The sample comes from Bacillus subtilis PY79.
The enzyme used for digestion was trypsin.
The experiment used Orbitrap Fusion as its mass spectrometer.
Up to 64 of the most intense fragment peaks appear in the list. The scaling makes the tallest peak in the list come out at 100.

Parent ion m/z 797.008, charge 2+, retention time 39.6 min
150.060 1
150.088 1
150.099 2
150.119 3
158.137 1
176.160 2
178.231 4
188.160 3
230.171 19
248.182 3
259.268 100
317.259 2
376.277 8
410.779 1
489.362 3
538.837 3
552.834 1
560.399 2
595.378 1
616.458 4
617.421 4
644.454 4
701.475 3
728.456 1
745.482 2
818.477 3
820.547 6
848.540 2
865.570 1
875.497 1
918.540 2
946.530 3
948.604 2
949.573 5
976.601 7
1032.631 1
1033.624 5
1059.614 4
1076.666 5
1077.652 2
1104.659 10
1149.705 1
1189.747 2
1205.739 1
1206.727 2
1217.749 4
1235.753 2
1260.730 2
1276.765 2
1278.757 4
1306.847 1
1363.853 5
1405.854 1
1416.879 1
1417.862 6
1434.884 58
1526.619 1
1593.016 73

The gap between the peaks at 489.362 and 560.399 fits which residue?
The distance between the peaks is 71.037, which fits the residue mass of alanine (A), 71.037.

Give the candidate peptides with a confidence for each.
1. (tmt)-GK(tmt)GFQGAIK(tmt) | high

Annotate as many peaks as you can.
376.277 -> y_1, 489.362 -> y_2, 560.399 -> y_3, 617.421 -> y_4, 745.482 -> y_5, 949.573 -> y_7, 644.454 -> b_2, 701.475 -> b_3, 848.540 -> b_4, 976.601 -> b_5, 1033.624 -> b_6, 1104.659 -> b_7, 552.834 -> b_7^2+, 1217.749 -> b_8, 728.456 -> y_5-NH3, 616.458 -> a_2, 820.547 -> a_4, 948.604 -> a_5, 1076.666 -> a_7, 1189.747 -> a_8, 1593.016 -> prec, 230.171 -> intact tag

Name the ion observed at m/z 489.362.
That peak, m/z 489.362, is y_2: the last 2 residues (IK), charge 1+.